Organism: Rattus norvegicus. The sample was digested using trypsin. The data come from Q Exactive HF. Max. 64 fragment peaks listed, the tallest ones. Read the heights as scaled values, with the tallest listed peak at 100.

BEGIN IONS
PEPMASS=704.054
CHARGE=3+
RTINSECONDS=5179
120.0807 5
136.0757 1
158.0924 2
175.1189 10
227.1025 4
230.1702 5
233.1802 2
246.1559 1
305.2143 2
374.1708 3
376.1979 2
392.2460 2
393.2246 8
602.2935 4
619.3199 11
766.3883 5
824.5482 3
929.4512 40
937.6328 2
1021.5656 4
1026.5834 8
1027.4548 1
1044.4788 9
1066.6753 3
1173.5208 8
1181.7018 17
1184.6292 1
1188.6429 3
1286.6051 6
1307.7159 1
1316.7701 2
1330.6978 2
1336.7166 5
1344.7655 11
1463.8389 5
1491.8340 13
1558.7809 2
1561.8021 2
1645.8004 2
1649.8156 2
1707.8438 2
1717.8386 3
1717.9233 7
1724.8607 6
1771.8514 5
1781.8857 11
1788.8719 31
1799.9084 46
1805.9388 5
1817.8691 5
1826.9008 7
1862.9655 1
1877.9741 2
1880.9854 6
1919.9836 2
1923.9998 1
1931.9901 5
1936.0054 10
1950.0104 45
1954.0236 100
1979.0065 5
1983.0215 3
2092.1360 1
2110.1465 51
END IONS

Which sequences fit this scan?
1. (tmtpro)-SK(tmtpro)IEDYFPEFAR | 99%

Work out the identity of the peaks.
{"2110.1465": "precursor", "929.4512": "y7", "1181.7018": "b5", "1491.8340": "b7", "1344.7655": "b6", "619.3199": "y5", "175.1189": "y1", "1044.4788": "y8", "393.2246": "y3", "1173.5208": "y9", "1717.9233": "b9", "1286.6051": "y10", "120.0807": "imm. F", "766.3883": "y6", "1463.8389": "a7", "602.2935": "y5-NH3", "374.1708": "internal FPE", "824.5482": "b2", "1066.6753": "b4", "305.2143": "intact tag", "392.2460": "b1", "376.1979": "y3-NH3", "937.6328": "b3", "1316.7701": "a6", "158.0924": "y1-NH3", "136.0757": "imm. Y", "246.1559": "y2", "1027.4548": "y8-NH3"}

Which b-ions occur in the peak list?
b1, b2, b3, b4, b5, b6, b7 and b9.

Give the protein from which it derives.
Guanine nucleotide-binding protein G(s) subunit alpha isoforms XLas (Gnas, Q63803), residues 1056 to 1067 (other genes whose proteins hold it: 2).

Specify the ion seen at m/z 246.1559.
The signal at m/z 246.1559 is annotated y2: the last 2 residues (AR), charge 1+.